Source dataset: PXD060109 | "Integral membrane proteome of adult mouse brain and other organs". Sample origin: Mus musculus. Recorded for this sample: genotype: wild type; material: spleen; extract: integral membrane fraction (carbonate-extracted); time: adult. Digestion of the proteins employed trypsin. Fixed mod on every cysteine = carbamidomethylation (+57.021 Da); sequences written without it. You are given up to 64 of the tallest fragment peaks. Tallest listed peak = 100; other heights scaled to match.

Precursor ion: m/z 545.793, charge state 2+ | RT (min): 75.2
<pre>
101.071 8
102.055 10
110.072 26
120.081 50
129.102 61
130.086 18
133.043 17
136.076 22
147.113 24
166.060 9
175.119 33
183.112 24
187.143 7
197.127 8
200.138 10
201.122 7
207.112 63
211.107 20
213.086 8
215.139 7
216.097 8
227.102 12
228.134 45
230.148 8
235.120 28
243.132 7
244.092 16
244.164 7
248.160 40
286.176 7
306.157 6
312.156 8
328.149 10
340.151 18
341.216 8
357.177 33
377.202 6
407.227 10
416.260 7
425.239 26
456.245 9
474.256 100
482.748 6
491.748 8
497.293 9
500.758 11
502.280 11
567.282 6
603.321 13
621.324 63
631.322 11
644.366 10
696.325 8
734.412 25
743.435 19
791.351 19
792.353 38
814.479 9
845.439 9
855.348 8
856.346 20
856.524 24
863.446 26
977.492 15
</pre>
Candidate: LNEIFPETK, very strong, 99%
Bonds covered: 8 of 8
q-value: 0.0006
From protein: ATP synthase peripheral stalk subunit d, mitochondrial (Atp5pd, Q9DCX2)
Location: 136-144
Organism: Mus musculus
Peptide ends: one end was not made by the enzyme
Residues whose order the peaks leave open: none
Ions assigned:
<pre>
101.071 8 "?"
102.055 10 "imm(E)"
110.072 26 "?"
120.081 50 "imm(F)"
129.102 61 "y(1)-H2O"
130.086 18 "y(1)-NH3"
133.043 17 "?"
136.076 22 "?"
147.113 24 "y(1)"
166.060 9 "?"
175.119 33 "?"
183.112 24 "?"
187.143 7 "?"
197.127 8 "?"
200.138 10 "a(2)"
201.122 7 "?"
207.112 63 "?"
211.107 20 "b(2)-NH3"
213.086 8 "?"
215.139 7 "EI-CO internal"
216.097 8 "NE-CO internal"
227.102 12 "PE internal"
228.134 45 "b(2)"
230.148 8 "y(2)-H2O"
235.120 28 "?"
243.132 7 "EI internal"
244.092 16 "NE internal"
244.164 7 "?"
248.160 40 "y(2)"
286.176 7 "?"
306.157 6 "?"
312.156 8 "?"
328.149 10 "PET internal"
340.151 18 "b(3)-NH3"
341.216 8 "?"
357.177 33 "b(3)"
377.202 6 "y(3)"
407.227 10 "?"
416.260 7 "?"
425.239 26 "?"
456.245 9 "y(4)-H2O"
474.256 100 "y(4)"
482.748 6 "?"
491.748 8 "?"
497.293 9 "?"
500.758 11 "?"
502.280 11 "?"
567.282 6 "?"
603.321 13 "?"
621.324 63 "y(5)"
631.322 11 "?"
644.366 10 "?"
696.325 8 "?"
734.412 25 "y(6)"
743.435 19 "?"
791.351 19 "?"
792.353 38 "?"
814.479 9 "?"
845.439 9 "y(7)-H2O"
855.348 8 "?"
856.346 20 "?"
856.524 24 "?"
863.446 26 "y(7)"
977.492 15 "y(8)"
</pre>